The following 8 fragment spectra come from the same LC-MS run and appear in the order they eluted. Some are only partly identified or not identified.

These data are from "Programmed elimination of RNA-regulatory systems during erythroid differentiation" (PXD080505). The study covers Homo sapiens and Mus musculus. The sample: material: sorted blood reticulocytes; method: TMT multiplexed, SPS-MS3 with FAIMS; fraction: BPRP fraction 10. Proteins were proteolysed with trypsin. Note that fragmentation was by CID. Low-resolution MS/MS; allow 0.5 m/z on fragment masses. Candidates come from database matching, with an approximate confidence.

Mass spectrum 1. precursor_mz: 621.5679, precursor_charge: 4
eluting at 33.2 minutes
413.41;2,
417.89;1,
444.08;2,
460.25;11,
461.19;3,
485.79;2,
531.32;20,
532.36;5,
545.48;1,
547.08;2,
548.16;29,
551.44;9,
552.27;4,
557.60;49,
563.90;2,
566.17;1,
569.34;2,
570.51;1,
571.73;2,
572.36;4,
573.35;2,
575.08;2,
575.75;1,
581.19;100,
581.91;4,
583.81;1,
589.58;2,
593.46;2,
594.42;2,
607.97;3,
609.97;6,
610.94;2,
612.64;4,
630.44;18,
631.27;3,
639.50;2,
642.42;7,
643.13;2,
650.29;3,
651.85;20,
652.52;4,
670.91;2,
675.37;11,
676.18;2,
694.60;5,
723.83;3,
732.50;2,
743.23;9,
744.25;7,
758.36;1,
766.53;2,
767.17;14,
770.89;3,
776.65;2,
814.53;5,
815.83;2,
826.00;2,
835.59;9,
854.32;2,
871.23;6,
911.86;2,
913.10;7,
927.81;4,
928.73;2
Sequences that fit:
  [+229.1629]-NIDDGT[-18.0106]SDRPYSHALVAGIDR (30%)
  [+229.1629]-NIDDGTSD[-18.0106]RPYSHALVAGIDR (20%)
  [+229.1629]-NIDDGTS[-18.0106]DRPYSHALVAGIDR (15%)
  [+229.1629]-NIDDGTSDRPYS[-18.0106]HALVAGIDR (10%)
The doubt is over which residue is modified.
Assigned peaks (top candidate): 460.25 y4, 461.19 y4 isotope, 531.32 y5, 532.36 y5 isotope, 557.60 b13 3+, 572.36 b3, 573.35 b3 isotope, 581.19 b14 3+, 630.44 y6, 631.27 y6 isotope, 651.85 b16 3+, 675.37 b17 3+, 767.17 b12 2+, 814.53 y8, 835.59 b13 2+

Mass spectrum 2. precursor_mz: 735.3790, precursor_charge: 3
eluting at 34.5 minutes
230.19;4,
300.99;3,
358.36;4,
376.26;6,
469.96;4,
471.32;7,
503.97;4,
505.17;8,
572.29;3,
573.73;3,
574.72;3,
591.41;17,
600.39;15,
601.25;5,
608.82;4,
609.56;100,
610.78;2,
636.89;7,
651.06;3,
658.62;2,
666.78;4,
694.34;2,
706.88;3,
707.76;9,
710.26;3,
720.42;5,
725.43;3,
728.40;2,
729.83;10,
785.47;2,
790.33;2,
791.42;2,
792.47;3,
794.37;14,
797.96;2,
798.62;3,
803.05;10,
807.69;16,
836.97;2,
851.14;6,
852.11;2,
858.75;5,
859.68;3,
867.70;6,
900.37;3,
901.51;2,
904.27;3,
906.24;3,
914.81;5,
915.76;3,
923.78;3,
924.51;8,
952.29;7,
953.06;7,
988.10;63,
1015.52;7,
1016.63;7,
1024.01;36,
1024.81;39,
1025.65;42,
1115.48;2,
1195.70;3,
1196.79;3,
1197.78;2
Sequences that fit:
  [+229.1629]-AGLEQGSDAGYLAESQK[+229.1629], carrying a sodium ion in place of a proton (+21.982 Da) at an undetermined site (90%)
Assigned peaks: 376.26 y1, 471.32 b3, 591.41 y3, 600.39 b4, 601.25 b4 isotope, 707.76 b12 2+, 720.42 y4, 728.40 b5, 785.47 b6, 791.42 y5, 794.37 y13-NH3 2+ or y13-H2O 2+, 803.05 y13 2+, 807.69 b14 2+, 867.70 y14 2+, 1195.70 y9

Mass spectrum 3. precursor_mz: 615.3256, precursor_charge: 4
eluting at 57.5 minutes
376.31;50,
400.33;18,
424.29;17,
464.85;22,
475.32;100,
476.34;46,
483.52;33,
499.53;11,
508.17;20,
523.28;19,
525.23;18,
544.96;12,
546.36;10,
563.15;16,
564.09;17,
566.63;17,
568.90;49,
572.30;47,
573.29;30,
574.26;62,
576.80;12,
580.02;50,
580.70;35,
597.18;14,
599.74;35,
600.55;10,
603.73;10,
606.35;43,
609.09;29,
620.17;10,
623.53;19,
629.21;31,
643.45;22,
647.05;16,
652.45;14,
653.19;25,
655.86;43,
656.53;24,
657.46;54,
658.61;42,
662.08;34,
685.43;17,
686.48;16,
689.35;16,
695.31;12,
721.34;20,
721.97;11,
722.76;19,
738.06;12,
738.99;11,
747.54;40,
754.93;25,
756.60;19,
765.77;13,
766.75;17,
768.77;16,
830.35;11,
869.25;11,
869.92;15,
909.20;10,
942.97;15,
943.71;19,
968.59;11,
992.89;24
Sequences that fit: none found

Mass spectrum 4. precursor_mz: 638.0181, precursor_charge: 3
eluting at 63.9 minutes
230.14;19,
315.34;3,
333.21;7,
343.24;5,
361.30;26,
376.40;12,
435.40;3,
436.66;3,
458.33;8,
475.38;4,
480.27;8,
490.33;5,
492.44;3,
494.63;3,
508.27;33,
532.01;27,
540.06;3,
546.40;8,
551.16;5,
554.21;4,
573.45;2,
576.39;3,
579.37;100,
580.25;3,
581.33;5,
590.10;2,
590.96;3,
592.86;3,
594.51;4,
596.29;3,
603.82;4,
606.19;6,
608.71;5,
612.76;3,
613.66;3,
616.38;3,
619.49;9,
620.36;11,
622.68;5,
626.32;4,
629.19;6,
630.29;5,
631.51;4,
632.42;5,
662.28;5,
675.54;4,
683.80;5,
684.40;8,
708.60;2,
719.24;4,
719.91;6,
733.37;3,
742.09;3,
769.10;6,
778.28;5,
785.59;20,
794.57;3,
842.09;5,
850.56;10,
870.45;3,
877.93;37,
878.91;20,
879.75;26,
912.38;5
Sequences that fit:
  [+229.1629]-IHQIEYAMEAVK[+229.1629] + a sodium ion in place of a proton (+21.982 Da) (site open) (90%)
Assigned peaks: 315.34 a1, 343.24 b1, 361.30 b4 2+, 376.40 y1, 458.33 y2-NH3, 475.38 y2, 480.27 b2, 546.40 y3, 619.49 b8 2+, 675.54 y4, 785.59 y11 2+

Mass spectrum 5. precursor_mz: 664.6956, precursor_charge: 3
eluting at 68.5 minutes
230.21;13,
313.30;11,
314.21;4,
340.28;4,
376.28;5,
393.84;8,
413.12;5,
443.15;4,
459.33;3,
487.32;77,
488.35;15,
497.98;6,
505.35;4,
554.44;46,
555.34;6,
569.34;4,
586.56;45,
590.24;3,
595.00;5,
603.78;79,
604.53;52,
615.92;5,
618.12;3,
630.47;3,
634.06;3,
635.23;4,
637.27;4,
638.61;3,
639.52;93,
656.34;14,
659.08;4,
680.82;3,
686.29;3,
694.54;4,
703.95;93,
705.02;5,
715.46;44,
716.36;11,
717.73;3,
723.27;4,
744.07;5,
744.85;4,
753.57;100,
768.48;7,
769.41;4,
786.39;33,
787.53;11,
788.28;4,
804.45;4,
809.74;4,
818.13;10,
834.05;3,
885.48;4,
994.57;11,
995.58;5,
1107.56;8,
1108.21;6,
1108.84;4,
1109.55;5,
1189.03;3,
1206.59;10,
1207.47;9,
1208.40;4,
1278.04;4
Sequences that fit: none found

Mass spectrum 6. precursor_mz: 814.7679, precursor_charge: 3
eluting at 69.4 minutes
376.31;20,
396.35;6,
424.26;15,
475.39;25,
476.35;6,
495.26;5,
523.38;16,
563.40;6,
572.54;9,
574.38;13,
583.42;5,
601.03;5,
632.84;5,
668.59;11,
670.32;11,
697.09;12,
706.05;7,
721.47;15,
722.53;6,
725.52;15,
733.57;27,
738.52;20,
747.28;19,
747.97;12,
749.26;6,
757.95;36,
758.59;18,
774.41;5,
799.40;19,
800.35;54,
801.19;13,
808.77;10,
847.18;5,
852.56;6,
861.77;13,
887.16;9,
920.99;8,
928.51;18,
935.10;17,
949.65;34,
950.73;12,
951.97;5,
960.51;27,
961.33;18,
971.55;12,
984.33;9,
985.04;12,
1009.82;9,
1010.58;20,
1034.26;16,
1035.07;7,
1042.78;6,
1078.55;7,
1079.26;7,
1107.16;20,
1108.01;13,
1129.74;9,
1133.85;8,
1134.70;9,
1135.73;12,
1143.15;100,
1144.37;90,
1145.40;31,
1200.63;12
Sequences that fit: unassigned

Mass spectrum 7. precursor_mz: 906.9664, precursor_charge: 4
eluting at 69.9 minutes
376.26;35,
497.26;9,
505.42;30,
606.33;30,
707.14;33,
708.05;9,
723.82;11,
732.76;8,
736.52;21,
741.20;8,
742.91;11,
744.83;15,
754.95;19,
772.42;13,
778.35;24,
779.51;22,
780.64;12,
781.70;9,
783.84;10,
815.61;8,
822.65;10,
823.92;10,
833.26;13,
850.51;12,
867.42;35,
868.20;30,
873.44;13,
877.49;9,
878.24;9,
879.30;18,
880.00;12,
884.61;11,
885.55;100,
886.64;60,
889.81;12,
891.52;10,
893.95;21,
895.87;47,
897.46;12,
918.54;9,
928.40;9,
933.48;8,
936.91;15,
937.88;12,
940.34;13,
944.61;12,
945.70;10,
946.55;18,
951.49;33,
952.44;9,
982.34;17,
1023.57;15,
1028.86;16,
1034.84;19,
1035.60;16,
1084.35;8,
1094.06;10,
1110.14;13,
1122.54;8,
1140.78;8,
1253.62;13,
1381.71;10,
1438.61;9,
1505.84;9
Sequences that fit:
  VSLGDTAQIPSALQGPQATPLAASDPSDSAATTEK[+229.1629] (90%)
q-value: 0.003
Assigned peaks: 376.26 y1, 505.42 y2, 606.33 y3, 707.14 y4, 708.05 y4 isotope, 754.95 y13 2+, 772.42 b8, 778.35 y5, 885.55 b9, 886.64 b9 isotope, 895.87 y16 2+, 918.54 b19 2+ or y7-H2O, 982.34 b10, 1023.57 b21 2+, 1094.06 y20 2+, 1122.54 y21 2+ or b12-H2O, 1140.78 b12, 1253.62 b13, 1381.71 b14, 1438.61 b15

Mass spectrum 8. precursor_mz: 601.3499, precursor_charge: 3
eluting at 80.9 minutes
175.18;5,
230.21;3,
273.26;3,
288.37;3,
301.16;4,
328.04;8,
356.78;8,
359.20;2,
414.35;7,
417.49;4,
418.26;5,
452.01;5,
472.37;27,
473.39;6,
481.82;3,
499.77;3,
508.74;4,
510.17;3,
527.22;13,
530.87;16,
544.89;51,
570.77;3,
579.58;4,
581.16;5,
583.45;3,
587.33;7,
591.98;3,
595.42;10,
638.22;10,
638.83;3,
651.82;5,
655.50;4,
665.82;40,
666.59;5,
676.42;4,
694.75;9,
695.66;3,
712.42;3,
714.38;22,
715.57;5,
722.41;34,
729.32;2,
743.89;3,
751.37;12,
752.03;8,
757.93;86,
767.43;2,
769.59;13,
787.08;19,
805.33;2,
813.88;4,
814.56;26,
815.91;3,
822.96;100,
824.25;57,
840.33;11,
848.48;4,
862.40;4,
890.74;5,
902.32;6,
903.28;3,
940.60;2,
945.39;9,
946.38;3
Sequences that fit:
  [+229.1629]-ALIAGGGAPEIELALR, carrying a sodium ion in place of a proton (+21.982 Da) at an undetermined site (90%)
Assigned peaks: 175.18 y1, 273.26 a1, 356.78 b6 2+, 359.20 y3, 414.35 b2, 472.37 y4, 473.39 y4 isotope, 481.82 y8 2+, 527.22 b3, 544.89 b10 2+, 595.42 precursor-H2O 3+, 638.22 y13 2+, 655.50 b5, 665.82 b12 2+, 694.75 y14 2+, 712.42 b6, 714.38 y6, 715.57 y6 isotope, 722.41 b13 2+, 751.37 y15 2+ or b7-H2O, 757.93 b14 2+, 769.59 b7, 814.56 b15 2+, 840.33 b8, 848.48 y7-NH3